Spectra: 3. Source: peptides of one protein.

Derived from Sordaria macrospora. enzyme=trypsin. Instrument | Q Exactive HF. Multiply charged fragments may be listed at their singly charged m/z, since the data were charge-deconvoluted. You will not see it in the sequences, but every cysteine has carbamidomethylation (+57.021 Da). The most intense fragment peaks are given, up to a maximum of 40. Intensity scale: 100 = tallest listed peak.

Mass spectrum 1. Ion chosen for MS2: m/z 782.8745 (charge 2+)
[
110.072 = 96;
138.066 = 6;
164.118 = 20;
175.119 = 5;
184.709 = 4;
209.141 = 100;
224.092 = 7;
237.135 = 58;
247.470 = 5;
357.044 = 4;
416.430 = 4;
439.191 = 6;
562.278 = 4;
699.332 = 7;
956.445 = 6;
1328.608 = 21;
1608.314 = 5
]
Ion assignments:
mz,ion
175.119,y1
562.278,y4
699.332,y5
956.445,y7
1328.608,y11
237.135,b2
439.191,b4
209.141,a2
110.072,imm H
Peptide: HVSDVAAWHHSYR
P(correct): 99%
Runners-up: -

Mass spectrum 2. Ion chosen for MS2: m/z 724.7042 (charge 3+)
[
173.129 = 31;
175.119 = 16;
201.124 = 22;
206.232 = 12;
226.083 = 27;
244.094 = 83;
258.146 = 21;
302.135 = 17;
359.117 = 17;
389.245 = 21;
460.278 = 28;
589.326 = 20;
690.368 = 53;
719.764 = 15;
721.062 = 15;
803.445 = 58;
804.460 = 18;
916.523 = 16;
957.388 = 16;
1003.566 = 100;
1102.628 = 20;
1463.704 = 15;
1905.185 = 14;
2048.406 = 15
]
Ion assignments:
mz,ion
389.245,y3
460.278,y4
589.326,y5
690.368,y6
803.445,y7
916.523,y8
1003.566,y9
1102.628,y10
957.388,b8
258.146,y2-H2O
226.083,b2-NH3
173.129,internal SI-CO
201.124,internal SI
244.094,internal QD
302.135,internal TEA
359.117,internal DEN
Peptide: NQDENIDQLVSILTEALEK
P(correct): 99%
Runners-up: -

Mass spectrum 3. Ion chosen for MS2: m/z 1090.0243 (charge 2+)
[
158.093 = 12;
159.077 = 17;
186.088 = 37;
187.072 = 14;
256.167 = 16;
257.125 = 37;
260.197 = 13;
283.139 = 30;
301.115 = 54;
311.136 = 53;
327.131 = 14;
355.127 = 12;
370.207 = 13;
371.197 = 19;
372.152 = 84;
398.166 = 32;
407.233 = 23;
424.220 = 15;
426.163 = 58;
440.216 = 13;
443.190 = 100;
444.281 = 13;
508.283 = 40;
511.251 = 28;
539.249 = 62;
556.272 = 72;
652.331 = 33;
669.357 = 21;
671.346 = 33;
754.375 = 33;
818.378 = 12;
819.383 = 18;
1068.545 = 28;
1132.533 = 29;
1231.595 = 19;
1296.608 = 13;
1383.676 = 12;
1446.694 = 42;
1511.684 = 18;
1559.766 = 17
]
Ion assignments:
mz,ion
260.197,y2
407.233,y3
508.283,y4
671.346,y5
818.378,y6
1132.533,y9
187.072,b2
301.115,b3
372.152,b4
443.190,b5
556.272,b6
669.357,b7
444.281,y4-CH4SO
1068.545,y9-CH4SO
1446.694,y12-CH4SO
355.127,b4-NH3
426.163,b5-NH3
539.249,b6-NH3
652.331,b7-NH3
159.077,a2
158.093,internal AN-CO
186.088,internal AN
256.167,internal AAL
257.125,internal ANA
370.207,internal NAAL
Peptide: DANAALLSQYSQVM(+15.99)YTM(+15.99)LK
P(correct): 99%
Runners-up: -

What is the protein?
Uncharacterized protein (SMACR_05559, A0A8S8ZTV1).

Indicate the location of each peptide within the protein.
NQDENIDQLVSILTEALEK (81-99), DANAALLSQYSQVMYTMLK (105-123), HVSDVAAWHHSYR (132-144).

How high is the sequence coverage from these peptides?
17%, that is 51 of 298 residues.